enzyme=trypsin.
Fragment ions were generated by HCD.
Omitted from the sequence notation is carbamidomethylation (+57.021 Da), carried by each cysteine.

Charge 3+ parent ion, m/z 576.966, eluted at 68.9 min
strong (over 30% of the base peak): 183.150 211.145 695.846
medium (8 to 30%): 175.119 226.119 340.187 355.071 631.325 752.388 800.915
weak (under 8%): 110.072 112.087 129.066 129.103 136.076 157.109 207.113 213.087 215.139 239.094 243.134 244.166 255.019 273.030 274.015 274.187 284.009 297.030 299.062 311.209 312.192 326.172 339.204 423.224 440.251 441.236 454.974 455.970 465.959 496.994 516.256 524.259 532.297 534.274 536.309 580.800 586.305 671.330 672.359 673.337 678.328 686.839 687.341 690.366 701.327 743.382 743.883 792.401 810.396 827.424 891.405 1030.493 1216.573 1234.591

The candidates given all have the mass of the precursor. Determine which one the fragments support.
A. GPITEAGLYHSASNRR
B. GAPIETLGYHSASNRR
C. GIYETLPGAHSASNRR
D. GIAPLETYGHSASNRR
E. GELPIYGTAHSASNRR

(B)
Matched b and y ions per candidate: 5 for A, 13 for B, 4 for C, 7 for D and 4 for E.

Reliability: high, 99%
Identified fragments: 175.119 -> y1, 532.297 -> y4, 690.366 -> y6, 827.424 -> y7, 524.259 -> y9^2+, 580.800 -> y10^2+, 631.325 -> y11^2+, 695.846 -> y12^2+, 752.388 -> y13^2+, 800.915 -> y14^2+, 129.066 -> b2, 226.119 -> b3, 339.204 -> b4, 157.109 -> y1-H2O, 586.305 -> y5-NH3, 672.359 -> y6-H2O, 673.337 -> y6-NH3, 810.396 -> y7-NH3, 1030.493 -> y9-NH3, 686.839 -> y12-H2O^2+, 743.382 -> y13-H2O^2+, 792.401 -> y14-NH3^2+, 311.209 -> a4, 183.150 -> PI-CO internal, 211.145 -> PI internal, 215.139 -> TL internal, 243.134 -> IE internal, 340.187 -> PIE internal, 441.236 -> PIET internal, 110.072 -> Imm-H, 112.087 -> Imm-R-NH3, 136.076 -> Imm-Y, 687.341 -> y12-H2O^2+ M+1, 743.883 -> y13-H2O^2+ M+1